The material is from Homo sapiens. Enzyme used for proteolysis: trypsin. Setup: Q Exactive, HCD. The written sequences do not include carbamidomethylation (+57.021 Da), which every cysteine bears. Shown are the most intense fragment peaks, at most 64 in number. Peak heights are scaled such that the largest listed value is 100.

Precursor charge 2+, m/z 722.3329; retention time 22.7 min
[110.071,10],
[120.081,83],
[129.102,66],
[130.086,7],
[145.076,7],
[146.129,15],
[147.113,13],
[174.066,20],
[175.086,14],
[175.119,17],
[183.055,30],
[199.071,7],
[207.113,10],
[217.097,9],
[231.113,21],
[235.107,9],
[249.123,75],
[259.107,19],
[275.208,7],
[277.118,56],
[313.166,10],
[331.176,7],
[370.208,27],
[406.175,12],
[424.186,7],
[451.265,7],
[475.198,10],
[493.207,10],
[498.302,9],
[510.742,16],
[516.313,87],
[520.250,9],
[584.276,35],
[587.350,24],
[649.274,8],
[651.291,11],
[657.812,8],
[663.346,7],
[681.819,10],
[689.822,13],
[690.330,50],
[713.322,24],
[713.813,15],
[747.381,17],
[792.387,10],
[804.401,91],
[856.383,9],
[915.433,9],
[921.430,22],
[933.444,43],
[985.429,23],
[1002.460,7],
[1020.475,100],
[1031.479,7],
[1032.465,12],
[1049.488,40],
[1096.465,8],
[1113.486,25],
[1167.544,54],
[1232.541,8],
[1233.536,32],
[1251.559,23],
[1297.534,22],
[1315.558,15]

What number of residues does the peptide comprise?
Number of residues: 13.

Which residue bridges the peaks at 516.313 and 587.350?
The observed gap, 71.037, agrees with the residue mass of alanine (A), 71.037.

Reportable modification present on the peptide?
None to report.

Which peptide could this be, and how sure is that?
EFFSEGCAPGSKK
Estimated confidence: confident, 99%

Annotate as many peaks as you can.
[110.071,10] ?,
[120.081,83] immonium F,
[129.102,66] y1-H2O,
[130.086,7] y1-NH3,
[145.076,7] ?,
[146.129,15] ?,
[147.113,13] y1,
[174.066,20] ?,
[175.086,14] ?,
[175.119,17] ?,
[183.055,30] ?,
[199.071,7] ?,
[207.113,10] int FS-CO,
[217.097,9] int FS-H2O,
[231.113,21] ?,
[235.107,9] int FS,
[249.123,75] a2,
[259.107,19] b2-H2O,
[275.208,7] y2,
[277.118,56] b2,
[313.166,10] ?,
[331.176,7] ?,
[370.208,27] int PGSK,
[406.175,12] b3-H2O,
[424.186,7] b3,
[451.265,7] ?,
[475.198,10] ?,
[493.207,10] b4-H2O,
[498.302,9] y5-H2O,
[510.742,16] y10++,
[516.313,87] y5,
[520.250,9] ?,
[584.276,35] y11++,
[587.350,24] y6,
[649.274,8] b12++,
[651.291,11] ?,
[657.812,8] y12++,
[663.346,7] ?,
[681.819,10] ?,
[689.822,13] ?,
[690.330,50] ?,
[713.322,24] p-H2O++,
[713.813,15] p-NH3++,
[747.381,17] y7,
[792.387,10] ?,
[804.401,91] y8,
[856.383,9] ?,
[915.433,9] y9-H2O,
[921.430,22] ?,
[933.444,43] y9,
[985.429,23] ?,
[1002.460,7] y10-H2O,
[1020.475,100] y10,
[1031.479,7] ?,
[1032.465,12] ?,
[1049.488,40] ?,
[1096.465,8] ?,
[1113.486,25] ?,
[1167.544,54] y11,
[1232.541,8] ?,
[1233.536,32] ?,
[1251.559,23] ?,
[1297.534,22] ?,
[1315.558,15] ?

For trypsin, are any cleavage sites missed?
1, namely after K12.

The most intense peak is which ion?
m/z 1020.475 is labelled y10, which refers to the last 10 residues (SEGCAPGSKK), charge 1+.

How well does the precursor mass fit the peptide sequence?
The theoretical value, m/z 722.3323, yields a relative error of +0.9 ppm.

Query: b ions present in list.
b2, b3 and b12.